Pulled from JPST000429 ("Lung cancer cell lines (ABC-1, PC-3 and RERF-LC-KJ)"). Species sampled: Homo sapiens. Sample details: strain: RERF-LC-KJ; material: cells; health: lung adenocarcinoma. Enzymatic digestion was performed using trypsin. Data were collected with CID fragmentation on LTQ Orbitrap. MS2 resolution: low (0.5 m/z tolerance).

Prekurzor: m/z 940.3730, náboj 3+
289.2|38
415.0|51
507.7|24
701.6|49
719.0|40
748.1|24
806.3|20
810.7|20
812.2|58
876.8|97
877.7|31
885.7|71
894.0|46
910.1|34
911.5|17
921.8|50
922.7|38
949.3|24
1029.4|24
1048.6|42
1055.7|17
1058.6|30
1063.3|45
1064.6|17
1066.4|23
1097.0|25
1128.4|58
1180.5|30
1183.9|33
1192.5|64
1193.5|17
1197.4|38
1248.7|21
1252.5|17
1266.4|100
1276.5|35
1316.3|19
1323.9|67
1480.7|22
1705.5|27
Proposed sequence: SHEDDNPFAEYMWMENEEEFNR [0.90]
Modifications: none | Chemical formula: C121H163N31O44S2 | Theoretical neutral mass: 2818.0912 Da | Precursor error: +2.1 ppm | Intensity explained: 37% | Cleavages seen: 9 of 21 | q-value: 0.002 | Source protein: Polyadenylate-binding protein-interacting protein 2 (PAIP2, Q9BPZ3) | Residues: 24-45 | Order not shown by the fragments: H2-A9, E10-M12, E15-E17, N21-R22
Peak identities: 1266.4 b20++ | 1192.5 b19++ | 1128.4 b18++ | 812.2 b13++ | 1063.3 b17++ | 719.0 b12++ | 289.2 y2+ | 1197.4 y9+ | 1180.5 y9-NH3+ | 507.7 b9++ | 1066.4 y8+ | 806.3 y6-NH3+ | 911.5 y21+++